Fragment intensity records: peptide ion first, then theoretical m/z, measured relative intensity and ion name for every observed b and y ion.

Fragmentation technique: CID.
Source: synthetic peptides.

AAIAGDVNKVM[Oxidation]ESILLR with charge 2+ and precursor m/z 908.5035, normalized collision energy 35
401.287 33% y3+;
601.403 67% y5+;
659.382 17% y11++;
716.895 33% y12++;
730.446 33% y6+;
745.406 33% y13++;
780.924 100% y14++;
837.466 67% y15++;
939.526 67% b10+;
976.550 67% y8+;
1104.645 33% y9+;
1215.604 17% b12+;
1218.688 83% y10+;
1317.756 33% y11+;
1432.783 17% y12+;
1489.804 33% y13+

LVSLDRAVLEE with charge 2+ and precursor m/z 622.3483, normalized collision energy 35
213.160 7% b2+;
277.103 12% y2+;
300.192 2% b3+;
342.706 2% b6++;
390.187 34% y3+;
413.276 2% b4+;
427.758 3% b8++;
472.756 2% y8++;
484.300 6% b9++;
489.255 7% y4+;
516.272 6% y9++;
528.303 9% b5+;
548.822 51% b10++;
560.293 6% y5+;
565.806 8% y10++;
684.404 6% b6+;
716.394 6% y6+;
755.441 12% b7+;
831.421 9% y7+;
854.509 100% b8+;
944.505 5% y8+;
967.594 63% b9+;
1031.537 38% y9+;
1096.636 20% b10+

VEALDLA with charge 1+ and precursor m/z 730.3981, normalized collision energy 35
229.118 3% b2+;
300.155 11% b3+;
413.239 19% b4+;
431.250 3% y4+;
502.287 11% y5+;
528.266 38% b5+;
631.330 1% y6+;
641.350 100% b6+

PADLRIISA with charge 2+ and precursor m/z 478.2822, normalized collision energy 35
169.097 12% b2+;
177.087 28% y2+;
277.158 3% b5++;
284.124 23% b3+;
290.171 2% y3+;
333.700 25% b6++;
390.242 100% b7++;
397.208 3% b4+;
403.255 3% y4+;
429.756 3% y8++;
433.758 81% b8++;
553.309 15% b5+;
559.356 15% y5+;
666.393 25% b6+;
672.440 20% y6+;
779.477 61% b7+;
787.467 68% y7+;
858.504 21% y8+;
866.509 1% b8+

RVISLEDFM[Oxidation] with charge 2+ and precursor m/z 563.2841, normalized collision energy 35
166.053 18% y1+;
228.650 2% b4++;
256.177 8% b2+;
313.122 45% y2+;
369.261 57% b3+;
407.227 4% b7++;
428.149 44% y3+;
456.293 18% b4+;
480.761 10% b8++;
557.191 3% y4+;
569.377 44% b5+;
670.275 11% y5+;
698.420 75% b6+;
757.307 43% y6+;
813.446 57% b7+;
870.391 9% y7+;
960.515 100% b8+

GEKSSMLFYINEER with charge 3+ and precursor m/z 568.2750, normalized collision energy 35
175.119 2% y1+;
274.127 2% y4++;
304.162 8% y2+;
315.166 6% b3+;
330.669 12% y5++;
367.181 4% b7++;
402.198 1% b4+;
412.201 37% y6++;
433.204 14% y3+;
440.715 24% b8++;
485.735 32% y7++;
489.230 1% b5+;
522.247 57% b9++;
542.277 7% y8++;
547.247 100% y4+;
578.789 20% b10++;
620.271 6% b6+;
635.810 8% b11++;
660.331 44% y5+;
694.829 4% y11++;
700.332 23% b12++;
733.355 32% b7+;
758.877 3% y12++;
764.853 9% b13++;
823.394 38% y6+;
880.423 31% b8+;
970.463 9% y7+;
1043.487 14% b9+;
1156.571 2% b10+

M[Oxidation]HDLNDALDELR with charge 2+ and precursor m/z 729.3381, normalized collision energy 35
285.102 31% b2+;
288.203 19% y2+;
371.645 10% b6++;
400.129 26% b3+;
407.163 5% b7++;
416.214 5% y7++;
417.246 26% y3+;
463.705 7% b8++;
473.235 5% y8++;
513.213 24% b4+;
521.219 7% b9++;
529.777 10% y9++;
532.273 24% y4+;
585.740 10% b10++;
587.291 7% y10++;
627.255 14% b5+;
642.282 10% b11++;
645.357 24% y5+;
655.820 17% y11++;
716.394 67% y6+;
742.282 31% b6+;
813.320 14% b7+;
831.421 26% y7+;
926.404 17% b8+;
945.464 52% y8+;
1041.431 24% b9+;
1058.548 50% y9+;
1170.473 14% b10+;
1173.575 100% y10+;
1283.557 12% b11+;
1310.634 12% y11+

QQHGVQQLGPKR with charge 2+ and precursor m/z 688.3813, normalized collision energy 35
400.267 5% y3+;
457.288 21% y4+;
491.793 5% y9++;
550.273 11% b5+;
560.323 100% y10++;
570.372 11% y5+;
601.325 11% b11++;
624.352 16% y11++;
678.332 5% b6+;
698.431 11% y6+;
826.489 16% y7+;
919.474 5% b8+;
925.558 11% y8+;
982.579 26% y9+;
1119.638 21% y10+;
1201.644 11% b11+

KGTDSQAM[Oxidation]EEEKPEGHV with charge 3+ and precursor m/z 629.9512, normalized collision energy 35
255.145 6% y2+;
269.635 3% y5++;
312.167 18% y3+;
333.682 12% y6++;
398.203 6% y7++;
402.198 21% b4+;
418.184 6% b8++;
462.725 6% y8++;
482.706 9% b9++;
489.230 3% b5+;
527.246 6% y9++;
538.262 73% y5+;
547.227 9% b10++;
600.764 18% y10++;
611.748 15% b11++;
617.289 21% b6+;
636.282 6% y11++;
666.357 21% y6+;
688.326 33% b7+;
700.312 3% y12++;
724.322 3% b13++;
743.828 52% y13++;
788.843 45% b14++;
795.400 21% y7+;
801.341 15% y14++;
817.354 52% b15++;
835.361 18% b8+;
851.865 15% y15++;
880.376 100% y16++;
885.884 45% b16++;
924.442 12% y8+;
964.404 18% b9+;
1053.485 12% y9+;
1093.447 15% b10+;
1222.489 24% b11+

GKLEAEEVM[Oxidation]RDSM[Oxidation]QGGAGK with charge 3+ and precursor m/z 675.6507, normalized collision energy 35
299.208 4% b3+;
389.214 1% y5+;
428.250 4% b4+;
499.287 2% b5+;
517.273 1% y6+;
580.292 1% b10++;
585.255 3% y11++;
628.330 3% b6+;
634.790 10% y12++;
637.806 5% b11++;
664.308 5% y7+;
699.311 9% y13++;
751.340 4% y8+;
754.840 3% b13++;
757.373 2% b7+;
763.832 12% y14++;
799.351 31% y15++;
818.869 1% b14++;
856.441 7% b8+;
863.872 50% y16++;
866.367 2% y9+;
875.890 1% b16++;
911.409 8% b17++;
920.414 100% y17++;
939.920 4% b18++

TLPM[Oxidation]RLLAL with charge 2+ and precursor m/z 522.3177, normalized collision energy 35
203.139 3% y2+;
215.139 4% b2+;
415.252 100% y7++;
421.252 3% b7++;
456.770 16% b8++;
728.412 1% b6+;
829.496 17% y7+;
841.496 8% b7+